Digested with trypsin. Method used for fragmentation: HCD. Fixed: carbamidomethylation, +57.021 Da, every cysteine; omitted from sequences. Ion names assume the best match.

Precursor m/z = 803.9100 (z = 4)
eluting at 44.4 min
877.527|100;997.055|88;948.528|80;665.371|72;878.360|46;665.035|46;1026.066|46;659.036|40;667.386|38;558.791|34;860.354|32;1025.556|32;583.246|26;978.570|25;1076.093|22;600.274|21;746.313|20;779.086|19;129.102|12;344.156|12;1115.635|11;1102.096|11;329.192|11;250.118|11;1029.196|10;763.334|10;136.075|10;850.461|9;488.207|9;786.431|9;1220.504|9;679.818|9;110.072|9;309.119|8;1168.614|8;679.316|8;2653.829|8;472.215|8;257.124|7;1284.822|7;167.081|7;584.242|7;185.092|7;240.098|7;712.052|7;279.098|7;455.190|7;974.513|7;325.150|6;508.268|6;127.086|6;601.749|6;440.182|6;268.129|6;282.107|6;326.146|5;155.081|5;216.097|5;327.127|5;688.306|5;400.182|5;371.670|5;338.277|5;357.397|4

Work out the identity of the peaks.
329.192 y3, 667.386 y6, 877.527 y8, 978.570 y9, 1115.635 y10, 786.431 y15^2+, 850.461 y16^2+, 948.528 y18^2+, 997.055 y19^2+, 665.035 y19^3+, 1025.556 y20^2+, 1076.093 y21^2+, 779.086 y23^3+, 216.097 b2, 344.156 b3, 472.215 b4, 600.274 b5, 763.334 b6, 878.360 b7, 1220.504 b11, 326.146 b3-18, 327.127 b3-17, 455.190 b4-17, 583.246 b5-17, 746.313 b6-17, 860.354 b7-18, 127.086 int GP-28, 155.081 int GP, 167.081 int PS-18, 185.092 int PS, 257.124 int QQ, 279.098 int YD, 110.072 H immonium, 136.075 Y immonium, 665.371 y19^3+ 13C, 1026.066 y20^2+ 13C

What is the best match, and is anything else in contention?
QSQQQYDPSTGPPVQNAASLHTPLPQLPGR
Confidence in the match: 99%
Other contenders: none close

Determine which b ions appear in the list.
b2, b3, b4, b5, b6, b7 and b11.

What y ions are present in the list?
y3, y6, y8, y9, y10, y15, y16, y18, y19, y20, y21 and y23.

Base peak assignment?
m/z: 877.527 | Ion: y8 | Description: the last 8 residues (PLPQLPGR), charge 1+